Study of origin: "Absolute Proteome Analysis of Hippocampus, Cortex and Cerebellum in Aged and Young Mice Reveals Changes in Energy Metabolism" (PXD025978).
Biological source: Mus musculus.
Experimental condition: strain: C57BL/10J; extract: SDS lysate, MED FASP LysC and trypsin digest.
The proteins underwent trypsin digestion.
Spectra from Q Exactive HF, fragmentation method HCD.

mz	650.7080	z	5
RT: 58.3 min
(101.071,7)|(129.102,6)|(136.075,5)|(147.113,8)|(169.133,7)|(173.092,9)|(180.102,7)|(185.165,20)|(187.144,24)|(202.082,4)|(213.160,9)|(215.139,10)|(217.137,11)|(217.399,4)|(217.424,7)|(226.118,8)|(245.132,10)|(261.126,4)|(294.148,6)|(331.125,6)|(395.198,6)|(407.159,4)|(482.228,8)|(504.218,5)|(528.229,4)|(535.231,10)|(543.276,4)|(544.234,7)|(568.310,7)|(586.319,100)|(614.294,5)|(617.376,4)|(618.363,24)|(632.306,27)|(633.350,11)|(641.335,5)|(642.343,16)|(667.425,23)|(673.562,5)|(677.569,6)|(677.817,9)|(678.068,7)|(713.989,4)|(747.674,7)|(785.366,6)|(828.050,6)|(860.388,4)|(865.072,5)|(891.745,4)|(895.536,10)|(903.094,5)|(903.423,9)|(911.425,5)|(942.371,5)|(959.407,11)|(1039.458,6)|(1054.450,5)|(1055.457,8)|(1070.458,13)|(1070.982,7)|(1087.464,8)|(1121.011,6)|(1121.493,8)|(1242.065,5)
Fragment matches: 147.113 (y1 +K), 261.126 (y4^2 +NME), 860.388 (y13^2), 713.989 (y17^3), 1121.011 (y18^2 +T), 747.674 (y18^3), 785.366 (y19^3 +L), 828.050 (y21^3 +GA), 903.094 (y23^3 +PQ), 213.160 (b2 +IV), 543.276 (b6), 129.102 (y1-H2O), 504.218 (y4-NH3), 185.165 (a2), 101.071 (Q immonium), 136.075 (Y immonium), 903.423 (y23^3 iso1)
Proposed peptide: IVSGGEPQGALTSTMTHNEDLDRRYNMEK
Probability correct: 0.90
Modifications: none; Mass error: -4.7 ppm; Protein match: Coiled-coil domain-containing protein 93 (Ccdc93, Q8R3S9); Organism: Mus musculus; Neutral mass: 3248.504 Da